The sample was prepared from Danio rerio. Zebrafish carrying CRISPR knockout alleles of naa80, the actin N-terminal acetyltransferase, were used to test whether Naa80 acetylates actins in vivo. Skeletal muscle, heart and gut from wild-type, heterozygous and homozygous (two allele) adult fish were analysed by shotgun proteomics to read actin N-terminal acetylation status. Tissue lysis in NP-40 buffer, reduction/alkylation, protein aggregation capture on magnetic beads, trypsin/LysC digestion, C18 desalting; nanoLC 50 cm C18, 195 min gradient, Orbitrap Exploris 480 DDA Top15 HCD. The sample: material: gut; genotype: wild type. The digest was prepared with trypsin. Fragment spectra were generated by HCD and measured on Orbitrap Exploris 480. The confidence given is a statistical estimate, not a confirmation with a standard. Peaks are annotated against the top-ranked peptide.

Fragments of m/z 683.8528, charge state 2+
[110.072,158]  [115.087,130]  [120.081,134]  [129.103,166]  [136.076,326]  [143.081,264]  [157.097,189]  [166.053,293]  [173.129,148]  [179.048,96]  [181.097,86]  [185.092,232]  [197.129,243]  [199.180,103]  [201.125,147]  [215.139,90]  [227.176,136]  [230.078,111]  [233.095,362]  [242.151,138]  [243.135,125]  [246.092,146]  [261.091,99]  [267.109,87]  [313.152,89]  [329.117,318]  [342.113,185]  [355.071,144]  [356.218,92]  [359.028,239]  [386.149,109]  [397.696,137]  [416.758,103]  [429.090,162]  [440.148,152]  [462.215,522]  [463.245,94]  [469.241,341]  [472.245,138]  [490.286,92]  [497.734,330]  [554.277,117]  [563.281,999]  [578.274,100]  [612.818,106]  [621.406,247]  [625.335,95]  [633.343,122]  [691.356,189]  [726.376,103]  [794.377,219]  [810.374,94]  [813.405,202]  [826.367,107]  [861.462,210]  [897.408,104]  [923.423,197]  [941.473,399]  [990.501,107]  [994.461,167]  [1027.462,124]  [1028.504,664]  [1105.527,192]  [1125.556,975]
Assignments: 110.07 (imm. H) | 115.09 (a2) | 143.08 (b2) | 242.15 (b3) | 313.15 (int PSGA) | 469.24 (y4) | 554.28 (y12-H2O++) | 563.28 (y12++) | 612.82 (y13++) | 625.34 (y6) | 726.38 (y7) | 813.41 (y8) | 941.47 (y10) | 1028.50 (y11) | 1125.56 (y12)
Possible sequences:
1) AAVPSGASTGVHEAL (99%)
Modifications: none
Chemical formula: C58H95N17O21
Calculated monoisotopic mass: 1365.6888 Da
Error: +1.6 ppm
Share of listed intensity explained: 36%
Bonds covered: 8 of 14
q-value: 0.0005
Protein: Beta-enolase isoform X1 (eno3, A0AC58IJ50)
Location: 33-47
Organism: Danio rerio
Measured neutral mass: 1365.691 Da
Peptide ends: one end was not made by the enzyme
Order not shown by the fragments: G6-A7, G10-V11, H12-L15